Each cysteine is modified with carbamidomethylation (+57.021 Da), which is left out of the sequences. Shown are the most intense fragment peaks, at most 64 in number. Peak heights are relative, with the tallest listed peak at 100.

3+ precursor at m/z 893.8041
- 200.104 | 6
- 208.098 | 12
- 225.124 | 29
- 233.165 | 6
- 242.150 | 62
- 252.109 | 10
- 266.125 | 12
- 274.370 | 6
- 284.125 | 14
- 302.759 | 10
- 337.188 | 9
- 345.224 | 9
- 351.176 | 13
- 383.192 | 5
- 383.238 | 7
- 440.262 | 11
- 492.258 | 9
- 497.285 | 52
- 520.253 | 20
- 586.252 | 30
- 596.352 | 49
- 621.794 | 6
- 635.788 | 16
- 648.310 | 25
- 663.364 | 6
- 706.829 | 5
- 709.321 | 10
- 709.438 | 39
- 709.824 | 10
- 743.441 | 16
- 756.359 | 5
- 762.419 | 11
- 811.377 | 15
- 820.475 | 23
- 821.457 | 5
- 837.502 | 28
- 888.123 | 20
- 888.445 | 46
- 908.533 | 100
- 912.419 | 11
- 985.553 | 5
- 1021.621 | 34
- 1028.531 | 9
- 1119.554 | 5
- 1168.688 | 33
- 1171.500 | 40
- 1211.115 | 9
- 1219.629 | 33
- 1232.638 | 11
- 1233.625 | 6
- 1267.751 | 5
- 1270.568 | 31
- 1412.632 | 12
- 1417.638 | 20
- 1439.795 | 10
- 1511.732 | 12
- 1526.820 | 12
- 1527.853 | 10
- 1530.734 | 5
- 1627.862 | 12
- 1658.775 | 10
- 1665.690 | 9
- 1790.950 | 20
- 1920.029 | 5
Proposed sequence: IQPADVHQYTSGDVFIAQLVGGHVK 99%
Modified residues: none
Elemental formula: C121H187N33O36
Calculated mass: 2678.3816 Da
Precursor error: +3.3 ppm
Matched intensity: 66%
Cleavages seen: 16 of 24
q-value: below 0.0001
Protein match: LD35843p (Dmel\CG8187, Q7K1W5)
Location: 61-85
Taxon: Drosophila melanogaster
Precursor neutral mass: 2678.390 Da
Identified fragments: 200.104 is internal AQ, 225.124 is b2-NH3, 242.150 is b2, 252.109 is internal GGH, 266.125 is internal HQ, 284.125 is internal PAD, 351.176 is internal VGGH, 383.192 is internal PADV, 383.238 is y3, 440.262 is y4, 497.285 is y5, 520.253 is internal PADVH, 596.352 is y6, 648.310 is internal PADVHQ, 706.829 is b13 2+, 709.438 is y7, 756.359 is b14 2+, 820.475 is y8-NH3, 837.502 is y8, 888.123 is prec-NH3 3+, 908.533 is y9, 1021.621 is y10, 1028.531 is y19 2+, 1168.688 is y11, 1211.115 is y23-NH3 2+, 1219.629 is y23 2+, 1267.751 is y12, 1412.632 is b13, 1439.795 is y14, 1511.732 is b14, 1526.820 is y15, 1627.862 is y16, 1658.775 is b15, 1790.950 is y17

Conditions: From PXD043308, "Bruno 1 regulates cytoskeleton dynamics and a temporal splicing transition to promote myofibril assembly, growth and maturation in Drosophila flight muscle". The sample analysed here came from Drosophila melanogaster. The study examines how the CELF family RNA-binding protein Bruno 1 (Bru1) controls myofibril assembly, growth and maturation and a developmental splicing transition in Drosophila indirect flight muscle. Whole-proteome label-free mass spectrometry compared control (w1118) and bru1 mutant (bru1M2) flight muscle at 72 h after puparium formation and in 1-day adults, with 4 biological replicates per genotype, alongside mRNA-Seq. Sample details: material: flight muscle. Protease: trypsin. The instrument in this experiment was Q Exactive HF; ions were fragmented by HCD.